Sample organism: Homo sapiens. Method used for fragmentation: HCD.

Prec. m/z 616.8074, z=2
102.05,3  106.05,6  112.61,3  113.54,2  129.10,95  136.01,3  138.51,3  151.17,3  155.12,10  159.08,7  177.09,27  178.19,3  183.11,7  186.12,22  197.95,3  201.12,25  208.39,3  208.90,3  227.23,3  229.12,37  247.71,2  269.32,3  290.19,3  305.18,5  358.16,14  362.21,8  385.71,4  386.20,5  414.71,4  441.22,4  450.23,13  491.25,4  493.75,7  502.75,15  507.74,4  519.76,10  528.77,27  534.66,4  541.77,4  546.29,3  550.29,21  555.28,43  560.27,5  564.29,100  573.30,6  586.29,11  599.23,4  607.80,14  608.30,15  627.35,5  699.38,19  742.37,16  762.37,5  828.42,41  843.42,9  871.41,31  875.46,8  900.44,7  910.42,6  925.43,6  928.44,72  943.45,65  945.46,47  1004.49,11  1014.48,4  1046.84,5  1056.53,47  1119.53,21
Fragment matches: y1 +S = 106.05, y2 +A = 177.09, y3 +K = 305.18, y4 +G = 362.21, y5 +E = 491.25, y7 +RD = 762.37, y8 +L = 875.46, y9 +E = 1004.49, y9^2 = 502.75, y10 +D = 1119.53, y10^2 = 560.27, b2 +LD = 229.12, b3 +E = 358.16, b5 +LR = 627.35, b6 +D = 742.37, b7 +E = 871.41, b8 +G = 928.44, b9 +K = 1056.53, b9^2 = 528.77, b10^2 +A = 564.29, y2-H2O = 159.08, y9-H2O^2 = 493.75, b8-H2O = 910.42, b9-H2O^2 = 519.76, b10-H2O^2 = 555.28, a2 = 201.12, a7 = 843.42, a8 = 900.44, parent-H2O^2 = 607.80, parent-NH3^2 = 608.30, int GK = 186.12, int EGKA = 386.20, immonium E = 102.05
First choice: LDELRDEGKAS
Estimated confidence: confident
Mods: none; Calculated monoisotopic mass: 1231.6044 Da; Intensity explained: 60%; Source protein: Albumin (ALB, P02768); Residues: 206-216; Neutral mass: 1231.600 Da; Order not shown by the fragments: none